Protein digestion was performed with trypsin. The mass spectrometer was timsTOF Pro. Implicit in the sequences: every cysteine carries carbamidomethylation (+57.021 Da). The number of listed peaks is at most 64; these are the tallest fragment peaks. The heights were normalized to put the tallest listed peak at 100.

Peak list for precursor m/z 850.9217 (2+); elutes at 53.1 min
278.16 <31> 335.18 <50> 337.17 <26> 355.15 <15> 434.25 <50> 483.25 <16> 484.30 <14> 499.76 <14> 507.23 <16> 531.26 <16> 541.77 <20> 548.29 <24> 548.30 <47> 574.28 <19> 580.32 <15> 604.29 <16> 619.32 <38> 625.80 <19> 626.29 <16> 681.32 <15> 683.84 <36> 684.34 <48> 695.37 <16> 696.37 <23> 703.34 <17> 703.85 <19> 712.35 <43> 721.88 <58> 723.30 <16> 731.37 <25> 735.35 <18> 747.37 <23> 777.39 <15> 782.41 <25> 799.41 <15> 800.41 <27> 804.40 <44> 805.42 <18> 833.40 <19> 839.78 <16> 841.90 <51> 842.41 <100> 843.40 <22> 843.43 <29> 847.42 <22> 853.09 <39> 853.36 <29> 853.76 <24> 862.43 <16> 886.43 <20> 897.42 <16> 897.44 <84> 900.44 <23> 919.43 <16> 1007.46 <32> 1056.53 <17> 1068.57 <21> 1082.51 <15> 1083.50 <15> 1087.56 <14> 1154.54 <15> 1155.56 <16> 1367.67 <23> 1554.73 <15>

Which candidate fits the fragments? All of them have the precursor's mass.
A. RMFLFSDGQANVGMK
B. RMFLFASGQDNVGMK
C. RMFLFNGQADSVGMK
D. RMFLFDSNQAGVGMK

A, RMFLFSDGQANVGMK.

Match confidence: very high, 99%
Fragment matches: 278.16 = y2 +MK, 335.18 = y3 +G, 434.25 = y4 +V, 548.29 = y5 +N, 619.32 = y6 +A, 804.40 = y8 +GQ, 919.43 = y9 +D, 548.30 = b4, 695.37 = b5 +F, 782.41 = b6 +S, 897.42 = b7 +D, 1082.51 = b9 +GQ, 541.77 = b9++, 683.84 = b12++ +ANV, 712.35 = b13++ +G, 1554.73 = b14 +M, 531.26 = y5-NH3, 703.34 = b13-H2O++, 841.90 = precursor-H2O++, 842.41 = precursor-NH3++, 684.34 = b12++ 13C, 703.85 = b13-H2O++ 13C